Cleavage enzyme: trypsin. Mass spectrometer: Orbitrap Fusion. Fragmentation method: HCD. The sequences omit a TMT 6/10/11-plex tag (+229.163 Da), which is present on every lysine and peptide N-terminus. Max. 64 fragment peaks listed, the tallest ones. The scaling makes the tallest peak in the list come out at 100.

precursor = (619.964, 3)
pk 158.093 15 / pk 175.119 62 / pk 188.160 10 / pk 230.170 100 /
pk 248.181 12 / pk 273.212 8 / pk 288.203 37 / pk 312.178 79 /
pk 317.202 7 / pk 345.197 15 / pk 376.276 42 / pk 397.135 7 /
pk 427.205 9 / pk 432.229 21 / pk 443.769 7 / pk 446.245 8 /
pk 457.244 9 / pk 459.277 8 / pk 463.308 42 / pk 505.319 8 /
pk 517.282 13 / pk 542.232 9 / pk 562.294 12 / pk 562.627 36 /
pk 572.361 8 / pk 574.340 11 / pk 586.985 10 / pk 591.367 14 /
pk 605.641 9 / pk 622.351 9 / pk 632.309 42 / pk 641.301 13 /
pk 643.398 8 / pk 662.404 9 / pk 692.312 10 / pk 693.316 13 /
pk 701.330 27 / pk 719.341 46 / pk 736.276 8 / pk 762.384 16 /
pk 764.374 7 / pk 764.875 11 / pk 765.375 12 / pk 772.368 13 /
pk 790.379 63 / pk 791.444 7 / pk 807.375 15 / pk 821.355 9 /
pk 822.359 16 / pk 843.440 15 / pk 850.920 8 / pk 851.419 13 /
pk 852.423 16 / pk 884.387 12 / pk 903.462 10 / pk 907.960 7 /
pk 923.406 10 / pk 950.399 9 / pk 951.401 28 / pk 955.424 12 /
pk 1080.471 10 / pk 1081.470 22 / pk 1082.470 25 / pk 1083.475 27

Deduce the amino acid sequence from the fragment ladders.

The precursor is at m/z 619.964, its charge is 3+, and its neutral mass is 1856.870 Da.

The y ions, taken from the C-terminus, build up from water plus a proton (19.018):
y1 175.119: +156.101 = R
y2 312.178: +137.059 = H
y3 427.205: +115.027 = D
y4 542.232: +115.027 = D
y5 641.301: +99.069 = V
y7 884.387: +243.086 = perhaps D + Q, or E + N, or G + W (order unknown)
y8 955.424: +71.037 = A
MH+ - last y ion: 902.45 = an unresolved gap

Reading the b ions from the N-terminus, with a proton (1.007) as the start:
b1 345.197: +344.190 = D with the terminal +229.16
b2 446.245: +101.048 = T
b3 517.282: +71.037 = A
b4 632.309: +115.027 = D
b5 719.341: +87.032 = S
b6 790.379: +71.038 = A
b7 903.462: +113.083 = L/I

These singly charged ions give only part of the sequence: DTADSALA{243.086}VDDHR. L = Leu or Ile.

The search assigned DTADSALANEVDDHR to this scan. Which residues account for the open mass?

NE weighs 243.086, for the gap of 243.086.
Its calculated mass is 1856.870 Da, and the precursor gives 1856.870.

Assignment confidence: 99%
What each peak is:
158.093	y1-NH3
175.119	y1
230.170	tag ion
312.178	y2
317.202	a1
345.197	b1
427.205	y3
446.245	b2
517.282	b3
542.232	y4
632.309	b4
641.301	y5
701.330	b5-H2O
719.341	b5
762.384	a6
772.368	b6-H2O
790.379	b6
884.387	y7
903.462	b7
955.424	y8